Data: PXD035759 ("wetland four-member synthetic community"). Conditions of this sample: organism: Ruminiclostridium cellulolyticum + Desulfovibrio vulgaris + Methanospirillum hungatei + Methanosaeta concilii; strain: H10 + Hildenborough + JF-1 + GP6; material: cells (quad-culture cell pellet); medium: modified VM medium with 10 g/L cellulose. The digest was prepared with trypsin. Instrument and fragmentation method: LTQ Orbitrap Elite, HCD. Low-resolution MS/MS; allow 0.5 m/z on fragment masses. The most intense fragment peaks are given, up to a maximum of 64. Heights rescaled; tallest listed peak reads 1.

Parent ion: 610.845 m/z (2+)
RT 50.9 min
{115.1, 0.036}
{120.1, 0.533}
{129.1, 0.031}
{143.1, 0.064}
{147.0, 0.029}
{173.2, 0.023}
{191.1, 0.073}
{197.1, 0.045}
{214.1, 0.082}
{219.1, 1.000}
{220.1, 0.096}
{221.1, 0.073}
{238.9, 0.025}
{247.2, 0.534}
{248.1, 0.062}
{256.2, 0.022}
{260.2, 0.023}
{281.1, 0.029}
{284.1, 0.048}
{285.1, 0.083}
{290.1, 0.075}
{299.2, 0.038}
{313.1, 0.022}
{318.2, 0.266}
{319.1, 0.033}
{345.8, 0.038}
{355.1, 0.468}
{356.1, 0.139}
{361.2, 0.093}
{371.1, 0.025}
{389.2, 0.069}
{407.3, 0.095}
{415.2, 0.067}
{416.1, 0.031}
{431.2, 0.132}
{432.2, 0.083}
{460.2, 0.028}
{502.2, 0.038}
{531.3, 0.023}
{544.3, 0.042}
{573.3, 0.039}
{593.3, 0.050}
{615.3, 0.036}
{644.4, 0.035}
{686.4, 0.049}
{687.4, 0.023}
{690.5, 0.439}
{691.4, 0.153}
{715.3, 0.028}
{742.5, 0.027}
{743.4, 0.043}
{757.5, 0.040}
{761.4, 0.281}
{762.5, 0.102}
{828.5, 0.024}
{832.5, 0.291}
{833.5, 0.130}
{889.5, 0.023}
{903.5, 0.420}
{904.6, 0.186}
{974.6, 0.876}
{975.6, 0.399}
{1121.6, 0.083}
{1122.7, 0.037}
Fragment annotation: 147.0: y1+ +K; 260.2: y2+ +L; 407.3: y3+ +F; 593.3: y4+ +W; 690.5: y5+ +P; 345.8: y5++; 761.4: y6+ +A; 832.5: y7+ +A; 903.5: y8+ +A; 974.6: y9+ +A; 1121.6: y10+ +F; 247.2: b2+ +VF; 318.2: b3+ +A; 389.2: b4+ +A; 460.2: b5+ +A; 531.3: b6+ +A; 129.1: y1-H2O+; 219.1: a2+; 290.1: a3+; 361.2: a4+; 120.1: immonium F; 691.4: y5+ 13C; 762.5: y6+ 13C; 833.5: y7+ 13C; 904.6: y8+ 13C; 975.6: y9+ 13C; 1122.7: y10+ 13C
Peptide matches: {"VFAAAAPWFLK": 0.99}
PTMs: none; Elemental formula: C63H89N13O12; Bonds covered: 10 of 10; Protein match: Extracellular solute-binding protein family 1 (Ccel_2112, B8I424); Protein positions: 288-298; Order taken from the database: none